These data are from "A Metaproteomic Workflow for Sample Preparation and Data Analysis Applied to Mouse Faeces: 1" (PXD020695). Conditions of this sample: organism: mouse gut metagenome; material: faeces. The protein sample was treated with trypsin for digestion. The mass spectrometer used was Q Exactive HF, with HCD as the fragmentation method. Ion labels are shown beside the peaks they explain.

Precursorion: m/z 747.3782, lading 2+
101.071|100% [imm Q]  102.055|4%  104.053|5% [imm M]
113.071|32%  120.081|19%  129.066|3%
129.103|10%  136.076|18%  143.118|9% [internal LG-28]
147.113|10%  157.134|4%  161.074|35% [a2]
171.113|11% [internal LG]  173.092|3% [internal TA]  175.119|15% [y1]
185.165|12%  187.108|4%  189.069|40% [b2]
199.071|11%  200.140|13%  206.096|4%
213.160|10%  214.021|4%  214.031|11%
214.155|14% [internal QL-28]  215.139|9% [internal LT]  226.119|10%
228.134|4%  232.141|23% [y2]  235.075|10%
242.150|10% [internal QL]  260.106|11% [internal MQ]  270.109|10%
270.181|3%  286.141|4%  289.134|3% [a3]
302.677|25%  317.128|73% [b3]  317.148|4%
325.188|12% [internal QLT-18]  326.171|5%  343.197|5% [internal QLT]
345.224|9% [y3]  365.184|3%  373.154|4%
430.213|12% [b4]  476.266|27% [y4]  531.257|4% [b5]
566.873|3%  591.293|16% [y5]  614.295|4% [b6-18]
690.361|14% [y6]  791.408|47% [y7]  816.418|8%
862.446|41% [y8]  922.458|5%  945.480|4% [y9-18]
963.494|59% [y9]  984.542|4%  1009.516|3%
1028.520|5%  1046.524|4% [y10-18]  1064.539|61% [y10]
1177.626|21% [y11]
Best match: GMQLTTATVDMLGR (near certain, 99%)
Mods: none | Molecular formula: C61H108N18O21S2 | Share of listed intensity explained: 72% | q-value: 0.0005 | Residues the ladder does not order: G1-M2